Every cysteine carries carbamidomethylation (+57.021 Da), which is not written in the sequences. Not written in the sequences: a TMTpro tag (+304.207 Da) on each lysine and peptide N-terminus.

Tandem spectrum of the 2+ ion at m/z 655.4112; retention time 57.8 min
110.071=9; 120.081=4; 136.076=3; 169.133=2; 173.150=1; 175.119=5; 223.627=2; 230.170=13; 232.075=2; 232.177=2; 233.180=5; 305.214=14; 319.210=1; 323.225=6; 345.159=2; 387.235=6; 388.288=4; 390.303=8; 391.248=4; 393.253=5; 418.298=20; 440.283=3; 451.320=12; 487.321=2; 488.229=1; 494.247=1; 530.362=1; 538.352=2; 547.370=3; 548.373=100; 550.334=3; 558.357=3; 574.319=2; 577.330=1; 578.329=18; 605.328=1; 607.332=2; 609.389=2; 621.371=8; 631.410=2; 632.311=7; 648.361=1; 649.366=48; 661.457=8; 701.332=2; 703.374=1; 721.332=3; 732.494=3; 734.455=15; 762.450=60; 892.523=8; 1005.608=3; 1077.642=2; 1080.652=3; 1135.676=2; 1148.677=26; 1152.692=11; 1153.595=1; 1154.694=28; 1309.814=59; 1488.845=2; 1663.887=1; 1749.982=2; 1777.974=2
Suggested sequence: LGGVMPK (40%); or GLGVMPK (10%)
The order of two neighbouring residues is in doubt.
Peak labels (first sequence): 305.21 whole tag, 345.16 internal-GGVM, 390.30 a1, 418.30 b1, 451.32 y1, 530.36 y2-H2O, 548.37 y2, 631.41 b4, 734.46 a5, 762.45 b5, 892.52 y6, 1309.81 parent

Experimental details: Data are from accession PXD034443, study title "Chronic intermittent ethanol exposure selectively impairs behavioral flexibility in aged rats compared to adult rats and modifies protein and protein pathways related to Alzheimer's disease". Origin (species): Rattus norvegicus. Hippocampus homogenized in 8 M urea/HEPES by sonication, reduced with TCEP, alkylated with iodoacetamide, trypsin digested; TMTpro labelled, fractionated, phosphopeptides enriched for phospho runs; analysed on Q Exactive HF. Recorded for this sample: material: hippocampus; time: young adult (8 weeks old at start); tmt mix: ethanol gavage and water gavage rats; fraction: 20. The sample was digested using trypsin. Instrument for these spectra: Q Exactive HF.